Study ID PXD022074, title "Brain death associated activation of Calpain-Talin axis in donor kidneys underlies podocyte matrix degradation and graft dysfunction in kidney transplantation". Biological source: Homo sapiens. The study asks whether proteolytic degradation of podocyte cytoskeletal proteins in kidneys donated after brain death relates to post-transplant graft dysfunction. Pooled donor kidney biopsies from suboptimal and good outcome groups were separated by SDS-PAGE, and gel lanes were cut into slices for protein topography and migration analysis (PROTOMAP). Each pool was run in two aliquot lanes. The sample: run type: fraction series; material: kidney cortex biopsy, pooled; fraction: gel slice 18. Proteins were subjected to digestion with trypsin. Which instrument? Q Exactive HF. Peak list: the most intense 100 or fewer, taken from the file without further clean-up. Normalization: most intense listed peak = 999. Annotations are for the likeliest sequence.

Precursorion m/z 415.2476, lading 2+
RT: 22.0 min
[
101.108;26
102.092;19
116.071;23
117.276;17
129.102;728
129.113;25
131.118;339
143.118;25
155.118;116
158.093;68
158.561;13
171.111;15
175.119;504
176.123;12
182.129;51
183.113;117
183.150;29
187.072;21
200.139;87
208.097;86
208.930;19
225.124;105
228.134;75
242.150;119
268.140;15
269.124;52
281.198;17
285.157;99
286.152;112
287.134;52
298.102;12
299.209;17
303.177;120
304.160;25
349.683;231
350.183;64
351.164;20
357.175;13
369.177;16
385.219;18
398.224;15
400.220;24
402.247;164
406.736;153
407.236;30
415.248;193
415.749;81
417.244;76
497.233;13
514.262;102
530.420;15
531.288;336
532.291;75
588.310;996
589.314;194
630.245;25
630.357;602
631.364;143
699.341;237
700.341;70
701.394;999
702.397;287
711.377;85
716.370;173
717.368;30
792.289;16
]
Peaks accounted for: a1 at 101.108 | immonium R at 129.113 | int. AV-CO at 143.118 | y1-NH3 at 158.093 | int. AV at 171.111 | y1 at 175.119 | y1+i at 176.123 | b2-H2O at 182.129 | b2-NH3 at 183.113 | b2 at 200.139 | int. NL at 228.134 | b3-H2O at 281.198 | int. AVN at 285.157 | y2-H2O at 286.152 | y2-NH3 at 287.134 | b3 at 299.209 | y2 at 304.160 | int. NLE at 357.175 | y3-NH3 at 400.220 | p-NH3^2 at 406.736 | p-NH3^2+i at 407.236 | p^2 at 415.248 | p^2+i at 415.749 | y3 at 417.244 | y4-NH3 at 514.262 | y4 at 531.288 | y4+i at 532.291 | y5 at 630.357 | y5+i at 631.364 | y6 at 701.394 | y6+i at 702.397
Call: KAVNLER
Estimated confidence: 0.99
Modified residues: none
Elemental formula: C35H64N12O11
Monoisotopic mass: 828.4818 Da
Precursor error: -1.3 ppm
Matched intensity: 51%
Backbone bonds with an ion: 6 of 6
Taxon: Homo sapiens
Measured neutral mass: 828.481 Da